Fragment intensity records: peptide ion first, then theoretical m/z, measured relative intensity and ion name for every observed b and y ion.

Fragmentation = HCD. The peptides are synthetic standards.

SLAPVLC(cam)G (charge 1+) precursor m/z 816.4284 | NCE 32
201.123 150 b2
236.070 330 y2
272.160 170 b3
349.154 580 y3
369.213 210 b4
468.282 270 b5
545.275 1000 y5
581.366 120 b6
616.312 150 y6
741.396 30 b7

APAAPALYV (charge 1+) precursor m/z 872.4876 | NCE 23
169.097 30 b2
240.134 60 b3
281.150 10 y2
311.171 140 b4
394.234 30 y3
408.224 60 b5
479.261 190 b6
562.324 1000 y5
592.345 790 b7
633.361 180 y6
704.398 20 y7
755.409 570 b8
801.451 40 y8

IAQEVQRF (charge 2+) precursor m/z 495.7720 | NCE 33
166.086 80 y1
185.128 280 b2
275.161 40 y4^2
313.187 120 b3
322.187 210 y2
403.711 30 y6^2
442.230 50 b4
450.246 360 y3
549.314 540 y4
678.357 920 y5
806.416 920 y6
877.453 1000 y7